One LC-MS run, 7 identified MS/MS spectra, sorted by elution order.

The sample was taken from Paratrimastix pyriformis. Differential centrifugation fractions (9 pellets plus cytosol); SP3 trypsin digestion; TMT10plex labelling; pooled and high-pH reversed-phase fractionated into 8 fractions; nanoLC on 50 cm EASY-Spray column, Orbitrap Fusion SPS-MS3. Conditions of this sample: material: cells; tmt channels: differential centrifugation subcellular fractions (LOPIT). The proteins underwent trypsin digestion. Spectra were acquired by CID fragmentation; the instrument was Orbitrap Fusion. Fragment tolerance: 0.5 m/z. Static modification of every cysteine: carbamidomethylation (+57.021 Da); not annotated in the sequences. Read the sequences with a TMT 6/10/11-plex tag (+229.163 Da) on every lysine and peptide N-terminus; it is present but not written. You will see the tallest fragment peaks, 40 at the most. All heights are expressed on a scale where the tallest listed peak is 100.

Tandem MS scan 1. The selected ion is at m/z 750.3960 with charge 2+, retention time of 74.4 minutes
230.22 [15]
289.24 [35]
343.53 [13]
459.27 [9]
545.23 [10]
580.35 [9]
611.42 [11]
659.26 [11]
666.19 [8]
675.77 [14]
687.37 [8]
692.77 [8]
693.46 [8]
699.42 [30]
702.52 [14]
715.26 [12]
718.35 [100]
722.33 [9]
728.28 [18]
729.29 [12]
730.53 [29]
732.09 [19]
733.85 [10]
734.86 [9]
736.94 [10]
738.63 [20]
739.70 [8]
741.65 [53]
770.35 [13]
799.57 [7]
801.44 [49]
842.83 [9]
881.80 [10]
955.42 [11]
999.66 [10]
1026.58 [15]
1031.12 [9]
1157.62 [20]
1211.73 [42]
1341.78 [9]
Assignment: LMANAAPTPDGGR
Conf.: 99%
Competing matches: none
Bond coverage: 8 of 12
Peak labels: 741.65 precursor-H2O^2, 801.44 b(6), 1211.73 b(10), 289.24 y(3), 699.42 y(7), 730.53 b(5), 1157.62 y(12), 1026.58 y(11), 702.52 a(5), 343.53 b(1), 770.35 y(8), 659.26 b(4), 955.42 y(10), 545.23 b(3), 999.66 b(8)

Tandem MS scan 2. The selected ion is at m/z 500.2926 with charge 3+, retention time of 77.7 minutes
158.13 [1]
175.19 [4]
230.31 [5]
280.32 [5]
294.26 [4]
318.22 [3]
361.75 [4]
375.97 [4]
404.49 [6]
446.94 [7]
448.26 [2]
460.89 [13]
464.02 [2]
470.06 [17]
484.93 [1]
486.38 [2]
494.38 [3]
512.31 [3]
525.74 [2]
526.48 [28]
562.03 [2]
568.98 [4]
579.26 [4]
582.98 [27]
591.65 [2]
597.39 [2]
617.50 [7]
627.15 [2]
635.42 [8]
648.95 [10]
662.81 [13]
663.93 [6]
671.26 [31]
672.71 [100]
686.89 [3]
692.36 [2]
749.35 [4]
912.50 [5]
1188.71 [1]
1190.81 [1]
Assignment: KYGLMLCR
Conf.: 99%
Competing matches: none
Bond coverage: 7 of 7
Peak labels: 526.48 b(5)^2, 582.98 b(6)^2, 662.81 b(7)^2, 460.89 b(4)^2, 404.49 b(3)^2, 912.50 y(7), 294.26 b(1)^2, 749.35 y(6), 175.19 y(1), 579.26 y(4), 494.38 precursor-H2O^3, 318.22 y(2)-NH3, 448.26 y(3), 692.36 y(5)

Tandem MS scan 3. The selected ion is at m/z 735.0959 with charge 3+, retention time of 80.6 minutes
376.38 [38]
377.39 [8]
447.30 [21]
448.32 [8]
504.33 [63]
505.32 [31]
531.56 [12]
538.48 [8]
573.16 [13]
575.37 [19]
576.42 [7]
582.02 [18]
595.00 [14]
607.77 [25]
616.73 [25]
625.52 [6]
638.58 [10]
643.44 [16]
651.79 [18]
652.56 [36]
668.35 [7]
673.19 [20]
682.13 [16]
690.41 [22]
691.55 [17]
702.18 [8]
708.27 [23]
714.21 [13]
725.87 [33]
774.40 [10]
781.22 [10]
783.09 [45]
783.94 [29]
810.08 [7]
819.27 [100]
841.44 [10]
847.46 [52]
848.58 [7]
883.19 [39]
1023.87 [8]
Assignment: KNENMISSPTPGLK
Conf.: 90%
Competing matches: none
Bond coverage: 6 of 13
Peak labels: 376.38 y(1), 682.13 b(8)^2, 643.44 y(4), 595.00 b(6)^2, 841.44 y(6), 638.58 b(7)^2, 781.22 b(10)^2, 538.48 b(5)^2, 377.39 y(1) M+1, 625.52 y(4)-H2O

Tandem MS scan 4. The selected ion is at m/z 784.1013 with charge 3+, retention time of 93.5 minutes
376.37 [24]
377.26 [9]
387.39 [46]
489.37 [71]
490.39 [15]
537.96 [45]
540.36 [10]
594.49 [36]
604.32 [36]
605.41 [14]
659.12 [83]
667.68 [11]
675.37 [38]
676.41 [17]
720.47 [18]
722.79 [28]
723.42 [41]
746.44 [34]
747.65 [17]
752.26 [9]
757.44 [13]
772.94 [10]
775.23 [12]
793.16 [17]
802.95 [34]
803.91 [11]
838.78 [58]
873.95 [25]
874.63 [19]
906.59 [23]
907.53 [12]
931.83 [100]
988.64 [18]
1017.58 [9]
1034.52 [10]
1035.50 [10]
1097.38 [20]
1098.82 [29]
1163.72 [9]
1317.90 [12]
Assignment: AKDTAELEQCAADLK
Conf.: 99%
Competing matches: none
Bond coverage: 11 of 14
Peak labels: 931.83 b(13)^2, 659.12 b(8)^2, 489.37 y(2), 838.78 b(11)^2, 387.39 b(3)^2, 537.96 b(6)^2, 675.37 y(4), 594.49 b(7)^2, 604.32 y(3), 802.95 b(10)^2, 746.44 y(5), 722.79 b(9)^2, 873.95 b(12)^2, 376.37 y(1), 906.59 y(6), 874.63 b(4), 676.41 y(4) M+1, 490.39 y(2) M+1, 605.41 y(3) M+1, 907.53 y(6) M+1, 1034.52 y(7), 1163.72 y(8), 377.26 y(1) M+1

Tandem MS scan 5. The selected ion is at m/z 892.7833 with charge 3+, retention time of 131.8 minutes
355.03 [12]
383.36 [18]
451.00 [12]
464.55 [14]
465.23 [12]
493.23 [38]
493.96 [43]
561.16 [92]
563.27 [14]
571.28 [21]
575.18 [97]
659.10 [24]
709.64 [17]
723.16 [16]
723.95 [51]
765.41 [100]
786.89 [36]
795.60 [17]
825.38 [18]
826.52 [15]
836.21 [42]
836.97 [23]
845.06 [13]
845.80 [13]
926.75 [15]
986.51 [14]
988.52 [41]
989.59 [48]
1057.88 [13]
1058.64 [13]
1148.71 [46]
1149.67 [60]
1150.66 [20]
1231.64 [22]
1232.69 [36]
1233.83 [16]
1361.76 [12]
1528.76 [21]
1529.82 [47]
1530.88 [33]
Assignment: IIDHGYGYPAEGSVYFDVAAFR
Conf.: 99%
Competing matches: none
Bond coverage: 12 of 21
Peak labels: 575.18 b(8)^2, 1148.71 b(8), 836.21 b(14)-H2O^2, 988.52 y(8), 493.23 b(7)^2, 659.10 b(10)^2, 1231.64 y(11), 1528.76 y(14), 571.28 b(3), 383.36 b(5)^2, 825.38 y(7), 795.60 b(13)^2, 723.16 b(11)^2, 926.75 b(15)^2, 563.27 y(5), 845.06 b(14)^2, 1057.88 b(17)^2, 465.23 b(6)^2, 355.03 b(4)^2

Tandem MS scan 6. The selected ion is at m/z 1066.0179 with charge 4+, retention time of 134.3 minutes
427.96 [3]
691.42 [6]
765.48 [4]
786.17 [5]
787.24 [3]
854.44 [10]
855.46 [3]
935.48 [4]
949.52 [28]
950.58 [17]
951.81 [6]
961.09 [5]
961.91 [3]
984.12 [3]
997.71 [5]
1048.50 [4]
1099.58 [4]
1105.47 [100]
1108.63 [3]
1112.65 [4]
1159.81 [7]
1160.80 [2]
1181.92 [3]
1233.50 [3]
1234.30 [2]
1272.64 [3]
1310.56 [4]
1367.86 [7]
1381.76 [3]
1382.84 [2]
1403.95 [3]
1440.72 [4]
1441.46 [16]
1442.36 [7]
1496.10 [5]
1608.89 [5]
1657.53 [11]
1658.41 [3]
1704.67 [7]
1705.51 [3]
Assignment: VCEPAYPPEPVEQAGITVHEWNFPDGEEPPSAVIDR
Conf.: 90%
Competing matches: none
Bond coverage: 5 of 35
Peak labels: 949.52 b(6), 950.58 b(6) M+1, 854.44 y(8), 691.42 y(13)^2, 1112.65 y(10), 427.96 y(8)^2, 855.46 y(8) M+1, 1381.76 y(13), 1272.64 b(9), 1382.84 y(13) M+1

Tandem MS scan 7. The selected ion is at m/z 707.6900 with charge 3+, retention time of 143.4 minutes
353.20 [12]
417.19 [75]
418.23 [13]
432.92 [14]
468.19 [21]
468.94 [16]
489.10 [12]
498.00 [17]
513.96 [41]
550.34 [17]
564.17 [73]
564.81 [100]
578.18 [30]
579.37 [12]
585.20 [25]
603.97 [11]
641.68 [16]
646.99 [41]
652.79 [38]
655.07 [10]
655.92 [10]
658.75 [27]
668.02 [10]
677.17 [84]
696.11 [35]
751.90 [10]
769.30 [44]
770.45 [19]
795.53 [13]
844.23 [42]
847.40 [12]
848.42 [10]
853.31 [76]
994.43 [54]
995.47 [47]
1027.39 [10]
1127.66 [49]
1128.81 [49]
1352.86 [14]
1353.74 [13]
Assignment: ASFLFCATPGAPSPAPTAE
Conf.: 90%
Competing matches: none
Bond coverage: 7 of 18
Peak labels: 677.17 b(11)^2, 853.31 b(15)^2, 417.19 y(4), 994.43 y(11), 1127.66 b(8), 769.30 y(8), 844.23 b(15)-H2O^2, 513.96 b(7)^2, 585.20 y(6), 770.45 y(8) M+1, 641.68 b(10)^2, 1352.86 b(11), 418.23 y(4) M+1, 795.53 b(5), 1353.74 b(11) M+1, 603.97 b(9)-H2O^2, 668.02 b(11)-H2O^2